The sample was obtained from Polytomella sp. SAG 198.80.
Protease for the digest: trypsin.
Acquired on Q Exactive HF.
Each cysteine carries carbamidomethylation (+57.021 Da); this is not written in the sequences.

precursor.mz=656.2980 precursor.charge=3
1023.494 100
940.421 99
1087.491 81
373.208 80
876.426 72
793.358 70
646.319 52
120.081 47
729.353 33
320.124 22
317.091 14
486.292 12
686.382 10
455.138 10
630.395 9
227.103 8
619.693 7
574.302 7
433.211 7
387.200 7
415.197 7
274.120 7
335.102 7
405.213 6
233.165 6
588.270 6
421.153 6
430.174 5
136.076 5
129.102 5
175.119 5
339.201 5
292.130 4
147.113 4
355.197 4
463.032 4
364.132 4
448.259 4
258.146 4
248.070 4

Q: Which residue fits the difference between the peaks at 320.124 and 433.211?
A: For a gap of 113.087, the match is leucine or isoleucine (L/I), with residue mass 113.084.

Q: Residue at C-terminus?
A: Lysine, symbol K.

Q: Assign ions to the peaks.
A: y1 = 147.113, y3 = 373.208, y4 = 486.292, y5 = 646.319, y6 = 793.358, y7 = 940.421, y8 = 1087.491, b3 = 320.124, b4 = 433.211, y1-H2O = 129.102, y2-H2O = 258.146, y3-H2O = 355.197, y7-CH4SO = 876.426, y8-CH4SO = 1023.494, b4-H2O = 415.197, a3 = 292.130, a4 = 405.213, internal-PE = 227.103, internal-CS = 248.070, internal-LC = 274.120, internal-CSS-H2O = 317.091, internal-CSS = 335.102, internal-FM[Oxidation]C = 455.138, Imm-F = 120.081

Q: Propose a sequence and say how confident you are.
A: GDFLCSSIFFM[Oxidation]CLPEK
Confidence in the match: high, 99%

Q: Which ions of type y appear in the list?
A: y1, y3, y4, y5, y6, y7 and y8.

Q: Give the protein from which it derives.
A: Phosphate acetyltransferase (PPAR00522_LOCUS16379, A0A7S0VCB8, Polytomella parva), residues 397 to 412.